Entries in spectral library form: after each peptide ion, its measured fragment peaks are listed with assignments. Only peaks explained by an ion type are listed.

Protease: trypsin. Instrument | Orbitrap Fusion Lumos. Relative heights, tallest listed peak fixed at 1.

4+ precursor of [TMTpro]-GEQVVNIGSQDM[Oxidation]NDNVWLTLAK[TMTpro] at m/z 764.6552
```text
159.091: 0.302 immonium W
187.144: 0.082 int. LT-CO
214.118: 0.066 int. VN
215.139: 0.054 int. LT
228.134: 0.070 int. QV
305.214: 0.080 whole tag
451.320: 0.689 y1
491.280: 0.106 b2
522.356: 1.000 y2
619.336: 0.716 b3
635.441: 0.325 y3
690.409: 0.057 a4
718.403: 0.782 b4
718.477: 0.092 y4-H2O
736.490: 0.448 y4
817.473: 0.516 b5
849.570: 0.131 y5
931.514: 0.478 b6
1035.652: 0.104 y6
1044.599: 0.267 b7
```
Estimated confidence: near certain

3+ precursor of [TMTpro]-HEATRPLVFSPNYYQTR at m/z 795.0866
```text
175.119: 0.929 y1
259.138: 0.363 y2-NH3
276.166: 0.276 y2
305.214: 0.249 whole tag
441.741: 0.799 b5-NH3++
442.273: 0.354 b1
450.254: 1.000 b5++
490.265: 0.274 b6-NH3++
546.807: 0.467 b7-NH3++
547.311: 0.535 b7-NH3++ 13C
567.288: 0.286 y4
571.315: 0.775 b2
604.855: 0.220 b8++
642.350: 0.314 b3
721.908: 0.467 b10++
722.406: 0.519 b10++ 13C
789.414: 0.355 prec-NH3+++
827.458: 0.613 b12++
882.474: 0.386 b5-NH3
906.968: 0.356 y15++
941.444: 0.659 y7
1028.475: 0.567 y8
1029.482: 0.669 y8 13C
1274.621: 0.258 y10
1484.753: 0.925 y12
```
Estimated confidence: near certain